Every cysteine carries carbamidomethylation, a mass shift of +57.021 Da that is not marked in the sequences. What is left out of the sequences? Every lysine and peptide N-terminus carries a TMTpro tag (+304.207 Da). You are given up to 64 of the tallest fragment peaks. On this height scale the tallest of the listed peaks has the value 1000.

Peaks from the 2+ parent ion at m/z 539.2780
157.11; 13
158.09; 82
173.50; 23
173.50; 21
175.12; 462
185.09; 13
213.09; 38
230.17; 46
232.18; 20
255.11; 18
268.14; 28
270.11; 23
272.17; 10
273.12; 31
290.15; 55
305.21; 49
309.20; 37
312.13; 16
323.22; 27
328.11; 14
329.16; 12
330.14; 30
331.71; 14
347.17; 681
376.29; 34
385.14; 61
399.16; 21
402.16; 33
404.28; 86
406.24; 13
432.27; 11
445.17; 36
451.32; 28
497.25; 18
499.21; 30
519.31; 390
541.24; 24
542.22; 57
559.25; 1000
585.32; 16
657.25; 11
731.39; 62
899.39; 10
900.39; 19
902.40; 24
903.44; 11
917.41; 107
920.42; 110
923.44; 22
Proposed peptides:
  VDPDGDR 99%
Modified residues: only the fixed ones | Elemental formula: C38[13C]7H73N11[15N]2O17 | Backbone bonds with an ion: 5 of 6 | Measured neutral mass: 1076.541 Da
Fragment assignments:
175.12 y1
290.15 y2
347.17 y3
559.25 y5
404.28 b1
519.31 b2
731.39 b4
903.44 b6
157.11 y1-H2O
158.09 y1-NH3
273.12 y2-NH3
329.16 y3-H2O
330.14 y3-NH3
445.17 y4-NH3
541.24 y5-H2O
542.22 y5-NH3
657.25 y6-NH3
376.29 a1
185.09 internal DP-CO
213.09 internal DP
270.11 internal PDG
328.11 internal DPD
385.14 internal DPDG
305.21 intact tag

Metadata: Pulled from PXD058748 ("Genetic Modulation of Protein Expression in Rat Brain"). Sampled organism(s): Rattus norvegicus. The sample: material: whole brain. Protease used: trypsin. Run on Orbitrap Fusion, fragmented with HCD.